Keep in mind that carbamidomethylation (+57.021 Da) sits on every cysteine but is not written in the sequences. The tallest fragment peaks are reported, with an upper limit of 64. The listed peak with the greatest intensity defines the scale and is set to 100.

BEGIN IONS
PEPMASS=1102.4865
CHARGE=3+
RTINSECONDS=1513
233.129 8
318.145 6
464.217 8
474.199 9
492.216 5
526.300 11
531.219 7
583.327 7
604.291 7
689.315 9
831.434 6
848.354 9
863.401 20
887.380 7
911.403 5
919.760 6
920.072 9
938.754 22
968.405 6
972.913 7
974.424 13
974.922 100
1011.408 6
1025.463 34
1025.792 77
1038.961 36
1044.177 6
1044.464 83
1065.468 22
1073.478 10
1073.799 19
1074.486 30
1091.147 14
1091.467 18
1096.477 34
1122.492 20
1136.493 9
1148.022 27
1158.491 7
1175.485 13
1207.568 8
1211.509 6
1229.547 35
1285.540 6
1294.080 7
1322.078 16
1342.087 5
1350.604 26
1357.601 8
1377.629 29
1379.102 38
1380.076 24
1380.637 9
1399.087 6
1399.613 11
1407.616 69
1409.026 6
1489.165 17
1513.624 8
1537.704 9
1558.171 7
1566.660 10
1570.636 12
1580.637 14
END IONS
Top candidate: SSGPYGGGGQYFAKPRN[Deamidated]QGGYGGSSSSSSYGSGR
Assignment confidence: 85%
Chemical formula: C139H201N43O52
Error: -0.9 ppm
Bond coverage: 18 of 33
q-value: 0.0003
Protein match: Heterogeneous nuclear ribonucleoprotein A1 (HNRNPA1, P09651)
Position in protein: 337-370
Annotated peaks: int. GPY (318.15), b5-H2O (474.20), b5 (492.22), y11 2+ (531.22), b10 (848.35), b17 2+ (863.40), y9 (887.38), y10 (974.42), y20 2+ (974.92), b11 (1011.41), y31 3+ (1025.46), y31 3+ 13C (1025.79), y21 2+ (1038.96), y32 3+ (1044.46), y22-H2O 2+ (1065.47), y33 3+ (1073.48), y22 2+ (1074.49), precursor-H2O 3+ (1096.48), y23 2+ (1148.02), b12 (1158.49), y13 (1175.49), b13-H2O (1211.51), b13 (1229.55), y26 2+ (1322.08), y27-NH3 2+ (1342.09), y27 2+ (1350.60), b14 (1357.60), y28 2+ (1379.10), y29-NH3 2+ (1399.09), y29 2+ (1407.62), y30 2+ (1489.17), y31 2+ (1537.70), y17 (1580.64)

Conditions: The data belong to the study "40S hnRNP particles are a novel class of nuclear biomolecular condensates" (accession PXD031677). Taxonomy: Homo sapiens. The digest was prepared with trypsin.